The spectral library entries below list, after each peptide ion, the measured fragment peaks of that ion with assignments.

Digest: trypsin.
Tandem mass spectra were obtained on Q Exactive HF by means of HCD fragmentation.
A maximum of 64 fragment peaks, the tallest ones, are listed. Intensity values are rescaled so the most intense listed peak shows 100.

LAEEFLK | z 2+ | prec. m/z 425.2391
70.066|7%
72.081|6%
74.061|3%
80.987|1%
84.045|2% <imm(E-H2O)>
84.081|5% <imm(K-NH3)>
86.097|100% <imm(L/I)>
101.108|1% <imm(K)>
102.055|2% <imm(E)>
104.053|1%
110.071|1%
111.118|1%
120.081|16% <imm(F)>
125.416|1%
129.102|8% <y1-H2O>
130.086|4% <y1-NH3>
136.075|3%
143.119|1%
147.113|9% <y1>
157.134|23% <a2>
159.077|1%
159.092|2%
160.540|1%
170.060|3%
173.129|2%
174.356|1%
175.119|3%
185.128|13% <b2>
199.180|1%
201.087|4% <internal-AE>
201.123|2%
202.107|1%
215.139|2%
219.902|23%
233.164|2% <internal-FL-CO>
240.134|2%
243.133|4%
249.124|1% <internal-EF-CO>
258.144|7%
261.159|1% <internal-FL>
276.155|8%
277.119|3% <internal-EF>
283.724|1%
314.171|7% <b3>
372.192|1% <internal-EFL-H2O>
390.203|2% <internal-EFL>
423.223|11%
536.303|5% <y4>
545.339|2%
573.183|1%
614.662|1%
622.327|1%
647.336|3% <y5-H2O>
665.350|7% <y5>
736.390|11% <y6>
Confidence: 90%